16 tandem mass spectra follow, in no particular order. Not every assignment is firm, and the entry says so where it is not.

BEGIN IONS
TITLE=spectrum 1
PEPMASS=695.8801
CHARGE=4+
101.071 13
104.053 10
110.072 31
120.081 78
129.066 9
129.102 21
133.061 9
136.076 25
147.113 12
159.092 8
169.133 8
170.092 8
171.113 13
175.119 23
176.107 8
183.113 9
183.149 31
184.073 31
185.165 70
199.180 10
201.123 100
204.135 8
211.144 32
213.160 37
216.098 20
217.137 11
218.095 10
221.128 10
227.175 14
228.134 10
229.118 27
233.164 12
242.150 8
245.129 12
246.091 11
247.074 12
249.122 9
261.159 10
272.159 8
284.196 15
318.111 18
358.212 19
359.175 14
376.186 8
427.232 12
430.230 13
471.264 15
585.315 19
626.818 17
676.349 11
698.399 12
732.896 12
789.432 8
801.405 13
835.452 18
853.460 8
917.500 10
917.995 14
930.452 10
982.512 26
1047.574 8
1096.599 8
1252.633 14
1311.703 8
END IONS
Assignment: DIFTPLFLGAQLLVPSREDIQHE[Methyl]K (confidence 0.40) / other (confidence 0.60)
Annotation: 101.07: imm(Q), 110.07: imm(H), 120.08: imm(F), 129.10: y1-H2O+, 147.11: y1+, 201.12: a2+, 229.12: b2+, 242.15: internal LGA, 272.16: y2-H2O+, 358.21: internal PLF, 376.19: b3+, 427.23: y3+, 626.82: y10++, 676.35: y11++, 732.90: y12++, 789.43: y13++, 853.46: y14++, 917.50: y16++, 918.00: y16++ 13C, 1047.57: y18++, 1252.63: y10+

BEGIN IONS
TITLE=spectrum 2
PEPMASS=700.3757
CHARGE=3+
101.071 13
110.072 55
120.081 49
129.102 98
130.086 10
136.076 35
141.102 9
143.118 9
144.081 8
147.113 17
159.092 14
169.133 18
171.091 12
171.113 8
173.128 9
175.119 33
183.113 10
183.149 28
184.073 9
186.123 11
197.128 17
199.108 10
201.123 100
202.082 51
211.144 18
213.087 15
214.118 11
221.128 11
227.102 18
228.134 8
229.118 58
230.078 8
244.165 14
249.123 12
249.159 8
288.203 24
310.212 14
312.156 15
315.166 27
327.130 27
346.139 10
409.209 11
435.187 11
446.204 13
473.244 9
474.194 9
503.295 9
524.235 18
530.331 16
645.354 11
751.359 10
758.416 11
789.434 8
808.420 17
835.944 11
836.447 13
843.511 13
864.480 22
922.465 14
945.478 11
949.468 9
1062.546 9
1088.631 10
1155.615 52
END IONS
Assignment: DILPDNFKPIHYDLEIR via the M+1 peak (confidence 0.95)
Mods: none | Formula: C97H148N24O28 | Backbone bonds with an ion: 8 of 16 | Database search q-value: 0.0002 | Protein match: Aminopeptidase (NCU02319, Q7S416)
Annotation: 110.07: imm(H), 120.08: imm(F), 136.08: imm(Y), 175.12: y1+, 201.12: a2+, 229.12: b2+, 288.20: y2+, 327.13: internal PDN, 473.24: y7++, 530.33: y4+, 645.35: y5+, 808.42: y6+, 945.48: y7+, 1155.62: y9+

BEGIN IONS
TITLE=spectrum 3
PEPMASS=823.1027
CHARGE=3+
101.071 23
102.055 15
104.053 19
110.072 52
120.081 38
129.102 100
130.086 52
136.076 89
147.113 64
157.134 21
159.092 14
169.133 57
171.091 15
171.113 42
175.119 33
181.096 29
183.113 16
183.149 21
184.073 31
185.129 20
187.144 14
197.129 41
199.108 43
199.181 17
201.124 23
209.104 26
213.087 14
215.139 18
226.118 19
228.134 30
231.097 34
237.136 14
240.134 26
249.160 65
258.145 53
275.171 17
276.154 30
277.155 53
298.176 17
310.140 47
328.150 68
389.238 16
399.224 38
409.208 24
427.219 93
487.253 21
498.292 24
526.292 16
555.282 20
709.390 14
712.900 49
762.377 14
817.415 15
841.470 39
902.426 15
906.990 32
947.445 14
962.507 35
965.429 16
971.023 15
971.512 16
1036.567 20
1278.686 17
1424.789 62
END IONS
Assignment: VPTEVQMGSLPLQLRPEMALEK via the M+1 peak (confidence 0.50) / VPTEVQ[Deamidated]MGSLPLQLRPEMALEK (confidence 0.45)
Deamidation and a 13C precursor both add about 1 Da.
Protein match: ATP-dependent RNA helicase rok1 (drh-16, Q7SFC8)
Annotation under the best match: 101.07: imm(Q), 102.06: imm(E), 104.05: imm(M), 129.10: y1-H2O+, 130.09: y1-NH3+, 147.11: y1+, 169.13: a2+, 197.13: b2+, 258.15: y2-H2O+, 276.15: y2+, 298.18: b3+, 310.14: internal PTE-H2O, 328.15: internal PTE, 389.24: y3+, 399.22: a4+, 409.21: y7++, 427.22: b4+, 487.25: y8++, 498.29: a5+, 526.29: b5+, 555.28: internal PTEVQ, 712.90: y12++, 817.42: y7+, 841.47: y15++, 906.99: y16++, 962.51: y17-NH3++, 971.02: y17++, 1424.79: y12+

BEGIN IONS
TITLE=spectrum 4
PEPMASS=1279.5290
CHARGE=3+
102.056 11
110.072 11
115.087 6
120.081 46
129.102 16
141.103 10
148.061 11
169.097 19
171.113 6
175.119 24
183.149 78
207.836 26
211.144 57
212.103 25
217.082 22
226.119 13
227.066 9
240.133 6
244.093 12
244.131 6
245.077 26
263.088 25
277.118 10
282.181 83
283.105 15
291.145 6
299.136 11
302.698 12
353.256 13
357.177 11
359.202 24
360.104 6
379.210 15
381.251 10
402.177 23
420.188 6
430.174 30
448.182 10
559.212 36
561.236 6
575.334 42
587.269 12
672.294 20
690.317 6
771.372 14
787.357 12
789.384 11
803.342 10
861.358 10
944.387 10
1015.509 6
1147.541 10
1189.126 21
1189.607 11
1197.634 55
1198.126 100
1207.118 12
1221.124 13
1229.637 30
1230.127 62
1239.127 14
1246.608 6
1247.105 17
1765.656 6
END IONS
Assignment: EGGGFELVDKDEVDT[Phospho]PIAVPNSFDYHTDAEDEDE via the M+2 peak (confidence 0.50) / EGGGFELVDKDEVDTPIAVPNS[Phospho]FDYHTDAEDEDE via the M+2 peak (confidence 0.05) / other (confidence 0.45)
Too few site-determining ions to place the modification firmly.
Annotation under the best match: 102.06: a1+, 110.07: imm(H), 120.08: imm(F), 148.06: y1+, 244.09: b3+, 245.08: y2-H2O+, 263.09: y2+, 282.18: internal PIA, 283.11: b4-H2O+, 299.14: internal PNS, 360.10: internal DED, 381.25: internal PIAV, 402.18: internal YHT, 420.19: a5+, 430.17: b5-H2O+, 448.18: b5+, 559.21: b6-H2O+, 561.24: internal PNSFD, 672.29: b7-H2O+, 690.32: b7+, 771.37: b8-H2O+, 787.36: b15-H3PO4++, 789.38: b8+, 1147.54: b11+, 1765.66: y15-H2O+

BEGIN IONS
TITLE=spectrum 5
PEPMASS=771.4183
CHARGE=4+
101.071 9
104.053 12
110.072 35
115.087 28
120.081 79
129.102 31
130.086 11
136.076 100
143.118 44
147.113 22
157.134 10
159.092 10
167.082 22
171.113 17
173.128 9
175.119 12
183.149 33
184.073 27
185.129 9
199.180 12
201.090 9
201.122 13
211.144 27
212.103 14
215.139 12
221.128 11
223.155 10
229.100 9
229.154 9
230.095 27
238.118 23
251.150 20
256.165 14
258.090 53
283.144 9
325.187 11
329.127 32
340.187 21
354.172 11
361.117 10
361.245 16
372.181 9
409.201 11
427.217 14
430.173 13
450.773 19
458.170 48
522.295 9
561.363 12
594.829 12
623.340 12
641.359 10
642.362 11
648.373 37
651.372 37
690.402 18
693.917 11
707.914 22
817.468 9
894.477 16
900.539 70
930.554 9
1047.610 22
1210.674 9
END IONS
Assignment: HLKNPNIISLGGGLPC[Carbamidomethyl]AEYFPIESITLK via the M+1 peak (confidence 0.90)
Mods: carbamidomethylation on C16 | Formula: C141H225N35O40S | Backbone bonds with an ion: 12 of 27 | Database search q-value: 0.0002 | Protein match: aromatic-amino-acid transaminase (NCU09116, V5IRM1)
Annotation: 110.07: imm(H), 120.08: imm(F), 129.10: y1-H2O+, 130.09: y1-NH3+, 136.08: imm(Y), 143.12: internal LG-CO, 147.11: y1+, 171.11: internal LG, 173.13: internal IS-CO, 183.15: internal LP-CO, 201.12: internal IS, 211.14: internal LP, 212.10: internal NP, 215.14: internal IT, 223.16: a2+, 229.15: y4-NH3++, 230.10: internal PC[Carbamidomethyl]-CO, 251.15: b2+, 258.09: internal PC[Carbamidomethyl], 325.19: internal PNI, 329.13: internal PC[Carbamidomethyl]A, 340.19: internal PIE, 361.12: internal C[Carbamidomethyl]AE, 361.25: y3+, 427.22: internal PIES, 450.77: y8++, 458.17: internal PC[Carbamidomethyl]AE, 561.36: y5+, 642.36: b13-H2O++, 651.37: b13++, 690.40: y6+, 707.91: b14++, 817.47: b7+, 900.54: y8+, 930.55: b8+, 1047.61: y9+, 1210.67: y10+

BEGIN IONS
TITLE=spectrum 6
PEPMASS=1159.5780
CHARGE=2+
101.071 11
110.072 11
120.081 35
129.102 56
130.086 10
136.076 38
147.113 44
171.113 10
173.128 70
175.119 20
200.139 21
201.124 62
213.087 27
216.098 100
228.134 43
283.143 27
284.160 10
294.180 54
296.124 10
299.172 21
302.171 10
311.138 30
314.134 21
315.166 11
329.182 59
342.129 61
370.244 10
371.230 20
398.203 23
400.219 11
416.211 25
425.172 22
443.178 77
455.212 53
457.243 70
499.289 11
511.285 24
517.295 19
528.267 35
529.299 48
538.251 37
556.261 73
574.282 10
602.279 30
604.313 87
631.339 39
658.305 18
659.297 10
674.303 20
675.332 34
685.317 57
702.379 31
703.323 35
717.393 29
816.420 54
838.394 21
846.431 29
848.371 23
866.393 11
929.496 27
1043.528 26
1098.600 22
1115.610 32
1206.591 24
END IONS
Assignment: TVTNLASYNFYNLNANEQIK via the M+1 peak (confidence 0.95)
Mods: none | Formula: C103H157N27O34 | Backbone bonds with an ion: 12 of 19 | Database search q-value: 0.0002 | Protein match: serine C-palmitoyltransferase (NCU06870, Q7S0A8)
Annotation: 101.07: imm(Q), 120.08: imm(F), 129.10: y1-H2O+, 130.09: y1-NH3+, 136.08: imm(Y), 147.11: y1+, 173.13: a2+, 201.12: b2+, 284.16: b3-H2O+, 299.17: internal NLA, 302.17: b3+, 315.17: internal VTN, 329.18: internal TNL, 370.24: y3-H2O+, 371.23: y3-NH3+, 398.20: b4-H2O+, 400.22: internal TNLA, 416.21: b4+, 499.29: y4-H2O+, 511.29: b5-H2O+, 517.30: y4+, 529.30: b5+, 631.34: y5+, 702.38: y6+, 816.42: y7+, 929.50: y8+, 1043.53: y9+, 1206.59: y10+

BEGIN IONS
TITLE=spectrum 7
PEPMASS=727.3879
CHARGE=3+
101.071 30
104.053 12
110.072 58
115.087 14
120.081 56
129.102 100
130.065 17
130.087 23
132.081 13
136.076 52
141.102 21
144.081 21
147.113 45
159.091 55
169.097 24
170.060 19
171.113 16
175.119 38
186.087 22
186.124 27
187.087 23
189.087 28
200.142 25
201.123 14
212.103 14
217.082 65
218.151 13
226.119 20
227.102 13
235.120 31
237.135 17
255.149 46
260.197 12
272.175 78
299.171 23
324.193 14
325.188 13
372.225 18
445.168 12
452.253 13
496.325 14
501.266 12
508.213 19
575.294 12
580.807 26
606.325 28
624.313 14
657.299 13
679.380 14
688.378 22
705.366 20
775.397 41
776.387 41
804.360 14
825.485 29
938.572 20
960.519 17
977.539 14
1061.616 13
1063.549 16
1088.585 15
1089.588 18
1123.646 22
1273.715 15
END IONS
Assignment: WISDAPHVSILGKPSMELAK via the M+1 peak (confidence 0.90)
Mods: none | Formula: C99H159N25O28S | Backbone bonds with an ion: 6 of 19 | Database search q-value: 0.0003 | Protein match: Presequence protease, mitochondrial (NCU11027, V5IP54)
Annotation: 104.05: imm(M), 110.07: imm(H), 129.10: y1-H2O+, 130.09: y1-NH3+, 147.11: y1+, 159.09: imm(W), 201.12: y2-NH3+, 218.15: y2+, 272.18: a2+, 452.25: y8++, 775.40: y7+, 960.52: y9+, 1273.72: y12+

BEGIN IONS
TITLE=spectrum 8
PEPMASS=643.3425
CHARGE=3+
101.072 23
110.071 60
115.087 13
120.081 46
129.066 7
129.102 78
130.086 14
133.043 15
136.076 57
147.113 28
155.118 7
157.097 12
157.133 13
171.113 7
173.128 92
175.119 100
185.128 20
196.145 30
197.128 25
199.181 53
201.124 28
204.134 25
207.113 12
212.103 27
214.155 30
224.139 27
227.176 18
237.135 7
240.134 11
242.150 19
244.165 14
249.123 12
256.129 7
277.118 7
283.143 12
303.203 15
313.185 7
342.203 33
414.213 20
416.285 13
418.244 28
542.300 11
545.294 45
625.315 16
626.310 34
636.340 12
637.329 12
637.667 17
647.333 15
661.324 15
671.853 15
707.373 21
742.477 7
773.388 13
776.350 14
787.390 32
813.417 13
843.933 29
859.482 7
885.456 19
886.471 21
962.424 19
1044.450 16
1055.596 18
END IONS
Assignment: QLIC[Carbamidomethyl]AAAIGTRPE[Methyl]DKDR (confidence 0.55) / QLIC[Carbamidomethyl]AAAIGTRPED[Methyl]KDR (confidence 0.25) / other (confidence 0.20)
Too few site-determining ions to place the modification firmly.
Annotation under the best match: 101.07: a1+, 133.04: imm(C(cam)), 175.12: y1+, 214.16: a2+, 224.14: b2-H2O+, 242.15: b2+, 313.19: internal AAIG, 418.24: y3+, 636.34: y11++, 637.33: precursor-H2O+++, 637.67: precursor-NH3+++, 671.85: y12++, 707.37: y13++, 773.39: y6+, 787.39: y14++, 843.93: y15++

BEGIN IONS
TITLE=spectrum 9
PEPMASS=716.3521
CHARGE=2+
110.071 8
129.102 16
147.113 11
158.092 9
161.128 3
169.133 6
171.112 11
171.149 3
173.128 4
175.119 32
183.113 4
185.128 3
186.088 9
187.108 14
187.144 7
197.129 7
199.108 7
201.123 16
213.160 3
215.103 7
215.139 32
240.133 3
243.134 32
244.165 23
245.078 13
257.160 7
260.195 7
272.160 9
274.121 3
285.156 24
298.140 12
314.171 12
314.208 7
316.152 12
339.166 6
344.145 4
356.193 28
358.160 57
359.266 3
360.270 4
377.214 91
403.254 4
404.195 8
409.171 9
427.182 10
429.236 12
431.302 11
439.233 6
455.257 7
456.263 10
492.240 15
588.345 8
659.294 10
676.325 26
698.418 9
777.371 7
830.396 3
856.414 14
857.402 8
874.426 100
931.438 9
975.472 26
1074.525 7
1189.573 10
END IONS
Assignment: IEDVTPTPSD[Methyl]STR (confidence 0.65) / other (confidence 0.35)
Annotation: 158.09: y1-NH3+, 171.11: internal TP-CO, 173.13: internal VT-CO, 175.12: y1+, 183.11: internal VT-H2O, 187.11: internal DV-CO, 199.11: internal TP, 201.12: internal VT, 215.10: internal DV, 215.14: a2+, 243.13: b2+, 245.08: internal ED, 298.14: internal DVT-H2O, 316.15: internal DVT, 344.15: internal EDV, 358.16: b3+, 492.24: y4+, 659.29: y6-NH3+, 676.33: y6+, 777.37: y7+, 856.41: y8-H2O+, 857.40: y8-NH3+, 874.43: y8+, 975.47: y9+, 1189.57: y11+

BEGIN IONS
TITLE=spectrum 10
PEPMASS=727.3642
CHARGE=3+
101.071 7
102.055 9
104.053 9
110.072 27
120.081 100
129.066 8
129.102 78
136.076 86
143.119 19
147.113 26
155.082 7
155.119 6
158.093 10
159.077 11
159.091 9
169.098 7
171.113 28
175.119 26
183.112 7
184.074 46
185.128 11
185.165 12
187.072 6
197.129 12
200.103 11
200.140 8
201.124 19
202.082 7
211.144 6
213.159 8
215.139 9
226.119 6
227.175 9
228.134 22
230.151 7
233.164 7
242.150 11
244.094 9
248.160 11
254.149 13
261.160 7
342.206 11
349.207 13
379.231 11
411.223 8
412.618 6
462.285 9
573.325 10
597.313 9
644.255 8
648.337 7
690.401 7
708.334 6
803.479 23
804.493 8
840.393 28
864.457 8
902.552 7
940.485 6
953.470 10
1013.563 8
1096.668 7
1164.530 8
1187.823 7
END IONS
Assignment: DADDNLLMGFN[Deamidated]AVLEVLTTK (confidence 0.70) / DADDNLLMGFNAVLEVLTTK via the M+1 peak (confidence 0.10) / DADDN[Deamidated]LLMGFNAVLEVLTTK (confidence 0.05)
Deamidation and a 13C precursor both add about 1 Da.
Protein match: Protein transport protein sec23 (sec23-1, Q9C284)
Annotation under the best match: 102.06: imm(E), 104.05: imm(M), 120.08: imm(F), 129.10: y1-H2O+, 147.11: y1+, 159.08: a2+, 187.07: b2+, 230.15: y2-H2O+, 248.16: y2+, 349.21: y3+, 462.29: y4+, 644.26: b6+, 690.40: y6+, 803.48: y7+, 902.55: y8+

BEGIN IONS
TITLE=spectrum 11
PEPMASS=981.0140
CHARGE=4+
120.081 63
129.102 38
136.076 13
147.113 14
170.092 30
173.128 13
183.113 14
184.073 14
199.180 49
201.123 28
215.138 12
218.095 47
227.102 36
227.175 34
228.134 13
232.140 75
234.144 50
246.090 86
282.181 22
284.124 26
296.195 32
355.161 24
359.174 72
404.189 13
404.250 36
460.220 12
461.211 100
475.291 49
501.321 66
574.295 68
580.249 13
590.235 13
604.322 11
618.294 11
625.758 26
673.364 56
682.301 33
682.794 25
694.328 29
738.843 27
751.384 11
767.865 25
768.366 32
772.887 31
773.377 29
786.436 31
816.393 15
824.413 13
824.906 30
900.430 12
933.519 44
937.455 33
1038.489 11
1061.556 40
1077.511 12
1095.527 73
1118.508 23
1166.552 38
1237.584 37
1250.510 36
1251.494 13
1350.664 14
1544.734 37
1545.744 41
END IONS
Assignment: VTVFQQPHYSEAFITSILLSIPEGAEGAFLVIGGDGR via the M+2 peak (confidence 0.90)
Mods: none | Formula: C180H276N44O54 | Backbone bonds with an ion: 13 of 36 | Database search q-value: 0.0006 | Protein match: Phosphoglucomutase (NCU10058, Q7SCJ9)
Annotation: 120.08: imm(F), 136.08: imm(Y), 173.13: a2+, 183.11: b2-H2O+, 201.12: b2+, 228.13: internal IGG, 232.14: y2+, 282.18: b3-H2O+, 284.12: internal PEG, 355.16: internal PEGA, 404.19: y4+, 461.21: y5+, 574.30: y6+, 673.36: y7+, 694.33: b12++, 767.87: b13++, 768.37: b13++ 13C, 772.89: y16++, 786.44: y8+, 824.41: b14++, 933.52: y9+, 1061.56: y11+

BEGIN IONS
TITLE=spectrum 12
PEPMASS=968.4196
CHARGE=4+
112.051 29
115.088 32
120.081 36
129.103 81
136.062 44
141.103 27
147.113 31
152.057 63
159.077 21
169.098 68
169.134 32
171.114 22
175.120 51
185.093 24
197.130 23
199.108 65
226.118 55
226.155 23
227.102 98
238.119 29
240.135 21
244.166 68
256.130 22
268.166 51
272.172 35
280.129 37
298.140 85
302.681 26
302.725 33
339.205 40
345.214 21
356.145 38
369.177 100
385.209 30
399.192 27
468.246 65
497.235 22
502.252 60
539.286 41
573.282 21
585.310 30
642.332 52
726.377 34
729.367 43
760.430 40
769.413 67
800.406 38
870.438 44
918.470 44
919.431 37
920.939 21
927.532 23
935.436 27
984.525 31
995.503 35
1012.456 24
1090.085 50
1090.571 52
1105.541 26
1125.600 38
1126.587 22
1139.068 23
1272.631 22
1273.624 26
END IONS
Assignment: EDSDSEEEEEPEADEDDEDAKPQHESLRKEKPK via the M+1 peak (confidence 0.60) / other (confidence 0.40)
Annotation: 129.10: y1-H2O+, 147.11: y1+, 226.16: y2-H2O+, 244.17: y2+

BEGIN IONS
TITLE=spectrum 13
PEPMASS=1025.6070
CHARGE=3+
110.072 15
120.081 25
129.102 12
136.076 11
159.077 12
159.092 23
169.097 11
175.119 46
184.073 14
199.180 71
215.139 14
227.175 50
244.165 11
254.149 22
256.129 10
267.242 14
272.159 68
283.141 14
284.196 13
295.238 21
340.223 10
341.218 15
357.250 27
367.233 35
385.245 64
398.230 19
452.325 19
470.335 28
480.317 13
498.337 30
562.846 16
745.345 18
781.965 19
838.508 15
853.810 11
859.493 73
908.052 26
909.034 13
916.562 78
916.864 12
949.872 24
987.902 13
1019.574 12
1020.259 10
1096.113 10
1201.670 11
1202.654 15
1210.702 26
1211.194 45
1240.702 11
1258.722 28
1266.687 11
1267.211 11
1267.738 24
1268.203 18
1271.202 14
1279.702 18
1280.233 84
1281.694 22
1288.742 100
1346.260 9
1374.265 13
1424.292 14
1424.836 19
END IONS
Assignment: LLTGLPGTLFNDLRPVLEVTNGVRPLLR via the M+1 peak (confidence 0.85) / other (confidence 0.15)
Mods: none | Formula: C140H237N39O38 | Backbone bonds with an ion: 9 of 27 | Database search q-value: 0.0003 | Protein match: phosphoserine phosphatase (NCU02004, Q7SFM8)
Annotation: 120.08: imm(F), 159.08: internal TG, 175.12: y1+, 199.18: a2+, 215.14: internal LT, 227.18: b2+, 254.15: internal LTG-H2O, 256.13: internal PGT, 272.16: internal LTG, 357.25: a4+, 367.23: b4-H2O+, 385.25: b4+, 470.34: a5+, 480.32: b5-H2O+, 498.34: b5+, 562.85: y10++, 781.97: y14++, 908.05: y16-NH3++, 916.56: y16++, 949.87: y26+++, 1019.57: precursor-NH3+++, 1096.11: y19-NH3++, 1201.67: b23-H2O++, 1210.70: b23++, 1211.19: b23++ 13C, 1279.70: b24-H2O++, 1280.23: b24-NH3++, 1288.74: b24++, 1424.29: y26++

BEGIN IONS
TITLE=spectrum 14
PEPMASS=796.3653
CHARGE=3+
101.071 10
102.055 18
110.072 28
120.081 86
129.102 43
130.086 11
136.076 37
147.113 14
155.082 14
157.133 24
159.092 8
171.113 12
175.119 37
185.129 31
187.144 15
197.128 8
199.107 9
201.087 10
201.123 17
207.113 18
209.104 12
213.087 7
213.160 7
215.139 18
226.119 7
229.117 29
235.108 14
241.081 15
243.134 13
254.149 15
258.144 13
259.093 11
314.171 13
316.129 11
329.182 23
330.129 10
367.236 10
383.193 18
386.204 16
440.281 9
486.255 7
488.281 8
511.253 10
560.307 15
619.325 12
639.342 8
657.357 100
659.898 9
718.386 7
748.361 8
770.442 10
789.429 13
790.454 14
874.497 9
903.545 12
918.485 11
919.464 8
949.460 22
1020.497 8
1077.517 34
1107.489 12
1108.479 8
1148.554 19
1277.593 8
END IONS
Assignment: AYPTSFNGEEEEDFIPGVEQK via the M+1 peak (confidence 0.75) / AYPTSFN[Deamidated]GEEEEDFIPGVEQK (confidence 0.15)
Deamidation and a 13C precursor both add about 1 Da.
Protein match: Glycogen [starch] synthase (gsy-1, O93869)
Annotation under the best match: 101.07: imm(Q), 102.06: imm(E), 120.08: imm(F), 129.10: y1-H2O+, 130.09: y1-NH3+, 136.08: imm(Y), 147.11: y1+, 207.11: a2+, 235.11: b2+, 254.15: internal PGV, 258.14: y2-NH3+, 329.18: y6++, 367.24: internal IPGV, 383.19: internal PGVE, 386.20: y3-H2O+, 486.26: y4-NH3+, 511.25: internal PGVEQ, 560.31: y5+, 639.34: y6-H2O+, 657.36: y6+, 770.44: y7+

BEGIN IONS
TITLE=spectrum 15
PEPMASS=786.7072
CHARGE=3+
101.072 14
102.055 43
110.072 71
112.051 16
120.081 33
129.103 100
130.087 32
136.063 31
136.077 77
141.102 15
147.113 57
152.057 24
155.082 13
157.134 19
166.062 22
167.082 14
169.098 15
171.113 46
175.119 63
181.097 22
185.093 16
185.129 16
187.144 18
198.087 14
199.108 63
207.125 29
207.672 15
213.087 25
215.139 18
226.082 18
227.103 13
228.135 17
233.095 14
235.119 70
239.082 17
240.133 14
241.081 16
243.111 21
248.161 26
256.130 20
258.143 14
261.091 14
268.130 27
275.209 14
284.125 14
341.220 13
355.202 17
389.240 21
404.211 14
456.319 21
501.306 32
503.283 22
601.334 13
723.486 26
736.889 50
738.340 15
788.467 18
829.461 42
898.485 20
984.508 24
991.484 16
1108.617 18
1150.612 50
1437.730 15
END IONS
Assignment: TPSY[Phospho]TITEPHPTVVQNTYTK via the M+1 peak (confidence 0.15) / TPS[Phospho]YTITEPHPTVVQNTYTK via the M+1 peak (confidence 0.10) / TPSYTIT[Phospho]EPHPTVVQNTYTK via the M+1 peak (confidence 0.10) / TPSYT[Phospho]ITEPHPTVVQNTYTK via the M+1 peak (confidence 0.10) / other (confidence 0.55)
Too few site-determining ions to place the modification firmly.
Annotation under the best match: 101.07: imm(Q), 102.06: imm(E), 110.07: imm(H), 129.10: y1-H2O+, 130.09: y1-NH3+, 136.08: imm(Y), 147.11: y1+, 171.11: a2+, 181.10: b2-H2O+, 199.11: b2+, 248.16: y2+, 258.14: a3+, 268.13: b3-H2O+, 1150.61: y10+

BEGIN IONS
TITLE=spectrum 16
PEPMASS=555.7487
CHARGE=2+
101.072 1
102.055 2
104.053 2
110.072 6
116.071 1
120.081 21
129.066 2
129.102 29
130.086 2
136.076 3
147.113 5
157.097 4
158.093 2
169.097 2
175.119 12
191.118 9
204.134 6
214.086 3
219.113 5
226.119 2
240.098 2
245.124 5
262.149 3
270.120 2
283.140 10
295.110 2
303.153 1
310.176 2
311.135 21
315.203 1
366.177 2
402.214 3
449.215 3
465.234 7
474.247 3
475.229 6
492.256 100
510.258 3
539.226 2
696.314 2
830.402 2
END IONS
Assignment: GVEEADGE[Methyl]YK (confidence 0.70) / other (confidence 0.30)
Annotation: 102.06: imm(E), 129.10: a2+, 130.09: y1-NH3+, 136.08: imm(Y), 147.11: y1+, 157.10: b2+, 310.18: y2+, 510.26: y4+, 696.31: y6+

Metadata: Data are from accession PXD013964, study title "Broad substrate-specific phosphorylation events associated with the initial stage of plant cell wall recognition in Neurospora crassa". The analysed material came from Neurospora crassa. Cleavage enzyme: trypsin. The instrument was Q Exactive.